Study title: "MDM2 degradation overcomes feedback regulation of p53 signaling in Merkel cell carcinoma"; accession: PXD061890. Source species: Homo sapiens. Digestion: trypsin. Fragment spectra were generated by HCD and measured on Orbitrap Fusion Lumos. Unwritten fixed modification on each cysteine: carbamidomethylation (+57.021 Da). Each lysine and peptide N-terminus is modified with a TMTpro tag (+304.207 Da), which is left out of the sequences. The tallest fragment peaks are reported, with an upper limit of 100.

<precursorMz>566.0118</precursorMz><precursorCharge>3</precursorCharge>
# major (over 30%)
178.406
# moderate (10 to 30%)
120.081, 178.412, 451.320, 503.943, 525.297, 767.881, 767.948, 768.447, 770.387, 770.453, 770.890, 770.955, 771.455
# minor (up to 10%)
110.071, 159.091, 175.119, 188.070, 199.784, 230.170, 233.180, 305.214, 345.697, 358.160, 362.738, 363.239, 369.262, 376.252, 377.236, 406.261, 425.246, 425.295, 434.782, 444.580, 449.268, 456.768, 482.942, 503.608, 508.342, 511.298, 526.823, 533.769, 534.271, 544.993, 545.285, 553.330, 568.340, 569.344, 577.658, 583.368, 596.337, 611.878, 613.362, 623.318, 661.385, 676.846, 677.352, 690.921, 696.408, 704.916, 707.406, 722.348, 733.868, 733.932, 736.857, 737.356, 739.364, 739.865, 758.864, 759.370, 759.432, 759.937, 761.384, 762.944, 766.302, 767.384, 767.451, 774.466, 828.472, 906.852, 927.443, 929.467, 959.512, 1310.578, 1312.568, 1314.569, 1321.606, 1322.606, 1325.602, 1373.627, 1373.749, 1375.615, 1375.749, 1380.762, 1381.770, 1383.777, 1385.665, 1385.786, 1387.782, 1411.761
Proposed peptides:
1. KMPSLGWLR, 0.90
Chemical formula: C66[13C]14H132N16[15N]4O17S; Calculated monoisotopic mass: 1695.0151 Da; Protein's organism: Homo sapiens; Residues the ladder does not order: P3-S4
Peak labels: 159.091 W immonium | 175.119 y1 | 305.214 tag ion | 369.262 b1^2 | 434.782 b2^2 | 526.823 b4^2 | 583.368 b5^2 | 611.878 b6^2 | 696.408 b7-NH3^2 | 704.916 b7^2 | 828.472 y7 | 959.512 y8